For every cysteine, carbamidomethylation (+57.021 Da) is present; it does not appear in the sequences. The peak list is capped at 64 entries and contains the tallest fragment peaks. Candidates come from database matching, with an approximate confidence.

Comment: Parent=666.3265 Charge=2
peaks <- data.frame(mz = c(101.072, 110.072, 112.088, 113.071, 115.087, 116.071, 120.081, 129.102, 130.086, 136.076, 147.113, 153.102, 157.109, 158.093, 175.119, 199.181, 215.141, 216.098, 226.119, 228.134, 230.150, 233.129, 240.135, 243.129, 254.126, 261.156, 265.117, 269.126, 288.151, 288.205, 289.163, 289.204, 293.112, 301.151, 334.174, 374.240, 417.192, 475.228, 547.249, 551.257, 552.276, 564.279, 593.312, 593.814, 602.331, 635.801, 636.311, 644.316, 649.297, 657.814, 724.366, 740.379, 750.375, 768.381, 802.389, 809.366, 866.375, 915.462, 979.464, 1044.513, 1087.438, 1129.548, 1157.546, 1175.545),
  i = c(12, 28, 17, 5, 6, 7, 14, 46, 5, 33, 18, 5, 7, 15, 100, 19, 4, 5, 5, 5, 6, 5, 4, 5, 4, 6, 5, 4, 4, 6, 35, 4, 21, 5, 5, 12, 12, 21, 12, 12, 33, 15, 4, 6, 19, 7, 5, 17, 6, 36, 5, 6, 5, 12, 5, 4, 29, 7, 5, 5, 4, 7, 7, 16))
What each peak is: [(175.119, "y1"), (564.279, "y4"), (802.389, "y6"), (915.462, "y7"), (1044.513, "y8"), (1175.545, "y9"), (288.151, "b2"), (417.192, "b3"), (334.174, "b5^2"), (768.381, "b6"), (1157.546, "b9"), (157.109, "y1-18"), (158.093, "y1-17"), (547.249, "y4-17"), (750.375, "b6-18"), (1129.548, "a9"), (657.814, "precursor-17^2"), (110.072, "immonium H"), (112.088, "immonium R-17"), (136.076, "immonium Y")]
Putative peptide: RMELHTPYER
Match probability: 99%
PTMs: none | Formula: C57H90N18O17S | Calculated mass: 1330.6452 Da | Protein match: Uncharacterized protein (NCU04276, Q1K792) | Protein positions: 42-51 | Organism: Neurospora crassa

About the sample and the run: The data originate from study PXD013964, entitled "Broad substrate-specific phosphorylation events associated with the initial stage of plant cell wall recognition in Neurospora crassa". The sample comes from Neurospora crassa. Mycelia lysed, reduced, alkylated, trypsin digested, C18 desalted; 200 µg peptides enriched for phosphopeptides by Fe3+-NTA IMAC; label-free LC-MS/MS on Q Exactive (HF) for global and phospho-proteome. The sample: strain: FGSC 2489; genotype: wild type; medium: Vogel's salts, pre-grown on 2% sucrose; treatment: glucomannodextrins; dose: 2 mM; time: 2 minute. enzyme=trypsin.